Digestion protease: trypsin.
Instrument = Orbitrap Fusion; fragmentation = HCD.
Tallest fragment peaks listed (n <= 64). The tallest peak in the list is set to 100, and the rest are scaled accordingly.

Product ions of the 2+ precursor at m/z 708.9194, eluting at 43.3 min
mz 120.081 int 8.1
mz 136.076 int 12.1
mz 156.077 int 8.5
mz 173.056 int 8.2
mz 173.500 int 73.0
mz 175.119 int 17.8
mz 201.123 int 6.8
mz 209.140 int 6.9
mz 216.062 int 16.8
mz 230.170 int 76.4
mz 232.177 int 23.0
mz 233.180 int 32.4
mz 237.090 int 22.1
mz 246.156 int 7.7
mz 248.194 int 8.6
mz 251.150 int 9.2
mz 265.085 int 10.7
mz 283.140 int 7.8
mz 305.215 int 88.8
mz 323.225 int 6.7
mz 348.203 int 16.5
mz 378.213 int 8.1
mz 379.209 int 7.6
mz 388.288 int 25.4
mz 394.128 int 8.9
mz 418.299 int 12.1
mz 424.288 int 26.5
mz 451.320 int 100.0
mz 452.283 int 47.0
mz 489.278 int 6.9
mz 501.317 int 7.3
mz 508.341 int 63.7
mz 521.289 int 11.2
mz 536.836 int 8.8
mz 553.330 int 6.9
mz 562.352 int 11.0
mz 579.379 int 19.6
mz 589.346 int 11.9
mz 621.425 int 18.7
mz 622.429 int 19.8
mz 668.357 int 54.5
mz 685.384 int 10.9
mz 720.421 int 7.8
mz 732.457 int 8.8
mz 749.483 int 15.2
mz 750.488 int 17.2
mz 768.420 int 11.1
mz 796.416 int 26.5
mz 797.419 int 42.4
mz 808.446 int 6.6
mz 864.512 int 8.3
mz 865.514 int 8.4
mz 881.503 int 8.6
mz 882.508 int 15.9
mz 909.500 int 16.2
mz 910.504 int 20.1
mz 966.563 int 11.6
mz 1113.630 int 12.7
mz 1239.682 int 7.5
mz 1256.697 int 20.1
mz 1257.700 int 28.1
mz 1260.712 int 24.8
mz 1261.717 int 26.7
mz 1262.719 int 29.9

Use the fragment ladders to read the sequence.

Precursor neutral mass is 1415.824 Da (m/z 708.9194, charge state 2+).

y series, reading in from the C-terminus, initial value water plus a proton (19.018):
y1 451.320: +432.302 = K(+304.21)
y2 508.341: +57.021 = G
y3 621.425: +113.084 = L/I
y4 749.483: +128.058 = Q
y5 864.512: +115.029 = D
From the last y ion to the whole peptide (MH+): 552.32 = a gap consistent with F + T, after taking off the terminal +304.21

b ladder from the N-terminus, baseline proton = 1.007:
b1 452.283: +451.276 = F with the terminal +304.21
b2 553.330: +101.047 = T
b3 668.357: +115.027 = D
b4 796.416: +128.059 = Q
b5 909.500: +113.084 = L/I
Whole peptide (MH+, less water) minus the last b ion: 489.32 = a gap consistent with G + K(+304.21)

Match = [TMTpro]-FTDQLGK[TMTpro], mass (calc.) = 1415.827 Da. The masses do not tell L from I, so that choice is not read from the ladders.

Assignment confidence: firm
What each peak is:
m/z 120.081: immonium F
m/z 305.215: cleaved tag
m/z 424.288: a1
m/z 451.320: y1
m/z 452.283: b1
m/z 508.341: y2
m/z 553.330: b2
m/z 621.425: y3
m/z 668.357: b3
m/z 732.457: y4-NH3
m/z 749.483: y4
m/z 768.420: a4
m/z 796.416: b4
m/z 864.512: y5
m/z 865.514: y5 13C
m/z 881.503: a5
m/z 909.500: b5